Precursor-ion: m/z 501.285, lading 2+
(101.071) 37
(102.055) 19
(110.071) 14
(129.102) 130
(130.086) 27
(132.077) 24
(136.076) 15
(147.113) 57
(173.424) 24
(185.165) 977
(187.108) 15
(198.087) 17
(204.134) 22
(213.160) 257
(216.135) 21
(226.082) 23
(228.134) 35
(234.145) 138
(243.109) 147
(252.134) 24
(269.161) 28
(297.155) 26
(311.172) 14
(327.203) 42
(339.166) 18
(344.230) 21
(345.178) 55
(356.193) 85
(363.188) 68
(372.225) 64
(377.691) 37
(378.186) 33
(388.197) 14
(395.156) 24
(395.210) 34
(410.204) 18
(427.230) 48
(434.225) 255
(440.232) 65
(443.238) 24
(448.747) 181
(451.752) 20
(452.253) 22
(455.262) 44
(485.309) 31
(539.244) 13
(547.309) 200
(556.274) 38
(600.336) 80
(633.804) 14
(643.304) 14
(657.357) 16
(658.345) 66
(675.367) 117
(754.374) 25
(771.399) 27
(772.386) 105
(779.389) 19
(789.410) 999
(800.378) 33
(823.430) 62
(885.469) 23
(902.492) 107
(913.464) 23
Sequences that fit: {"VINQIAESK": 0.99}
Modifications: none; Elemental formula: C43H76N12O15; Theoretical neutral mass: 1000.5553 Da; Cleavages seen: 8 of 8; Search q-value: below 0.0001; Taxon: [Clostridium] asparagiforme; Precursor neutral mass: 1000.555 Da; Residues whose order the peaks leave open: none
Annotated peaks:
y7	789.41
a2	185.17
b2	213.16
y4	434.23
y5	547.31
int(NQ)	243.11
y2	234.15
y1-H2O	129.10
y6	675.37
y8	902.49
y7-NH3	772.39
int(INQ)	356.19
y3	363.19
y6-NH3	658.35
y1	147.11
y3-H2O	345.18
int(NQIA)	427.23
b4	455.26
b3	327.20
imm Q	101.07
int(IN)	228.13
y7++	395.21
y1-NH3	130.09
y7-H2O	771.40
y8-NH3++	443.24
y8-NH3	885.47
y8++ isotope	452.25
y2-H2O	216.14
y8++	451.75
imm E	102.06
y6-H2O	657.36

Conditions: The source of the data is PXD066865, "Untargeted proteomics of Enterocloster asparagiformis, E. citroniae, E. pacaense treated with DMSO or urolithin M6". The sample: material: cell lysate; treatment: vehicle (DMSO); time: 4 h. Digest: trypsin. The spectra were recorded on Orbitrap Fusion.